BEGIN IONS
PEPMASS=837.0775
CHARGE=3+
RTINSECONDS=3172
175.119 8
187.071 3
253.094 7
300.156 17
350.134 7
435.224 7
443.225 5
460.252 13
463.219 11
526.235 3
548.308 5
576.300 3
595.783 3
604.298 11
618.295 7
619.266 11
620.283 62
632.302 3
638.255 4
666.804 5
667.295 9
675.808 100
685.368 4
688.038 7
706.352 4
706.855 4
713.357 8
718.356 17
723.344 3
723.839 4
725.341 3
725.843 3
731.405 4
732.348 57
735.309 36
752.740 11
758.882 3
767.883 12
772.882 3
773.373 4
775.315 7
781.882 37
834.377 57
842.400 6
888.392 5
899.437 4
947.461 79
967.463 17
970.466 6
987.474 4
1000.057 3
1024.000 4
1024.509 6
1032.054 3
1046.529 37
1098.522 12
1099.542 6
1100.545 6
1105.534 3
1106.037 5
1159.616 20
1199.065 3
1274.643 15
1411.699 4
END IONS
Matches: {"LGEYLHEQQHDLVIVDC(+57.02)PSTR": "99%"}
Molecular formula: C108H169N31O36S
Share of listed intensity explained: 84%
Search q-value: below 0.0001
Residues the ladder does not order: L1-E3, P18-T20
Peaks accounted for: 175.12 (y1) | 187.07 (GE internal) | 253.09 (HD internal) | 300.16 (b3) | 350.13 (GEY internal) | 435.22 (a4) | 443.23 (y4-NH3) | 460.25 (y4) | 463.22 (b4) | 548.31 (a5) | 576.30 (b5) | 618.30 (b10++) | 620.28 (y5) | 666.80 (b11-H2O++) | 667.30 (b11-NH3++) | 675.81 (b11++) | 685.37 (a6) | 706.35 (y12++) | 706.86 (y12++ iso1) | 713.36 (b6) | 723.34 (b12-H2O++) | 723.84 (b12-NH3++) | 732.35 (b12++) | 735.31 (y6) | 772.88 (b13-H2O++) | 773.37 (b13-NH3++) | 781.88 (b13++) | 834.38 (y7) | 842.40 (b7) | 947.46 (y8) | 967.46 (y16++) | 970.47 (b8) | 1024.00 (y17++) | 1024.51 (y17++ iso1) | 1046.53 (y9) | 1098.52 (b9) | 1105.53 (y18++) | 1106.04 (y18++ iso1) | 1159.62 (y10) | 1274.64 (y11) | 1411.70 (y12)

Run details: Derived from Myxococcus xanthus DK 1622. Proteins were proteolysed with trypsin. Spectrometer: Q Exactive.